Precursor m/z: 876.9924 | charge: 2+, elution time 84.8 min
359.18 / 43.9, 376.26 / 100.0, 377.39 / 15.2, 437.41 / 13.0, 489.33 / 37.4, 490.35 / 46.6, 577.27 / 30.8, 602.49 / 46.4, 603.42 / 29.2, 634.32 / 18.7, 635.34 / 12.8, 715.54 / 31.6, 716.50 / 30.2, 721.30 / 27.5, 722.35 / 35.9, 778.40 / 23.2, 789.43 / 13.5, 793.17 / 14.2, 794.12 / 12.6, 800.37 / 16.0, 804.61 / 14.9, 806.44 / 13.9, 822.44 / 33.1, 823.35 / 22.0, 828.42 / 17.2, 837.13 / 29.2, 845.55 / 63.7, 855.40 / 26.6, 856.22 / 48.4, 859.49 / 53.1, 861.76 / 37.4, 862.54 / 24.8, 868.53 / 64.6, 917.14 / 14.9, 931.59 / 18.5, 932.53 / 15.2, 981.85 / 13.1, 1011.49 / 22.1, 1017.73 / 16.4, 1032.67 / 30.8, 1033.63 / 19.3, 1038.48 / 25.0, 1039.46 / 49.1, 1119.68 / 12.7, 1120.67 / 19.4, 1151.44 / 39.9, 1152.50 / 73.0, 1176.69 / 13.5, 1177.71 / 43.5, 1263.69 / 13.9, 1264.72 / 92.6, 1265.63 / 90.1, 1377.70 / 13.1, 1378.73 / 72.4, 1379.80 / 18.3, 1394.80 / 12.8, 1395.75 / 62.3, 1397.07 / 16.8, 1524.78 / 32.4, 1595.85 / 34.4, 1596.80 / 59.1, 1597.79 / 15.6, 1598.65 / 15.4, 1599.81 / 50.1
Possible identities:
1. [+229.1629]-EMSGSTSELLIK[+229.1629] (firm)
Molecular formula: C70[13C]8H135N15[15N]2O25S
Source protein: E3 ubiquitin-protein ligase RAD18 (RAD18, Q9NS91)
Position in protein: 140-151
Stretches of unproven order: S7-E8
Interpreted peaks: 359.18 [b1+] | 376.26 [y1+] | 377.39 [y1+ iso1] | 489.33 [y2+] | 490.35 [b2+] | 577.27 [b3+] | 602.49 [y3+] | 634.32 [b4+] | 715.54 [y4+] | 721.30 [b5+] | 822.44 [b6+] | 823.35 [b6+ iso1] | 931.59 [y6+] | 1032.67 [y7+] | 1033.63 [y7+ iso1] | 1038.48 [b8+] | 1119.68 [y8+] | 1151.44 [b9+] | 1176.69 [y9+] | 1263.69 [y10+] | 1264.72 [b10+] | 1265.63 [b10+ iso1] | 1377.70 [b11+] | 1394.80 [y11+]

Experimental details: Sample source (organism): Homo sapiens. Enzyme used for proteolysis: trypsin. The spectra come from Orbitrap Fusion Lumos, and fragmentation was by CID. Fragments were measured at unit resolution, so match them within 0.5 m/z.